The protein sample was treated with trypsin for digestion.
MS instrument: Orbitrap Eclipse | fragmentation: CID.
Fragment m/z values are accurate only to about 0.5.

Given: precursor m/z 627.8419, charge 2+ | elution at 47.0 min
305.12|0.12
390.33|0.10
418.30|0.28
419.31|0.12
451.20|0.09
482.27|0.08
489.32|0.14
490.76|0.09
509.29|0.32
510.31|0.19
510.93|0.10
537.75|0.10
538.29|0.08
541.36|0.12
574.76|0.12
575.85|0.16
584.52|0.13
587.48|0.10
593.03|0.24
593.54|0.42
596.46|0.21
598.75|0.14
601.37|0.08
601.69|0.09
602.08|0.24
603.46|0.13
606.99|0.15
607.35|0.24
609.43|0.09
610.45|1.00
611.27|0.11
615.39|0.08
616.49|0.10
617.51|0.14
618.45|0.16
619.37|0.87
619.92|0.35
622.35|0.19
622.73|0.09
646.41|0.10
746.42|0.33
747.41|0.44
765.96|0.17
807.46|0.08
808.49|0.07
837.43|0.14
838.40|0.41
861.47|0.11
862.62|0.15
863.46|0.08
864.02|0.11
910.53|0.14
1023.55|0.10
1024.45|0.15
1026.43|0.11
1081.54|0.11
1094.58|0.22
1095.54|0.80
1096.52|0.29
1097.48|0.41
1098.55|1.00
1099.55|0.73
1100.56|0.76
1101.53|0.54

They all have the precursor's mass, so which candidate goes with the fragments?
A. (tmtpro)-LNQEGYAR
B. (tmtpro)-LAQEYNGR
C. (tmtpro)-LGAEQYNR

Answer B: (tmtpro)-LAQEYNGR.

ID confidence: confident, 98%
Peak identities: 390.33 is a1 | 418.30 is b1 | 489.32 is b2 | 509.29 is y4 | 617.51 is b3 | 746.42 is b4 | 837.43 is y7 | 1023.55 is b6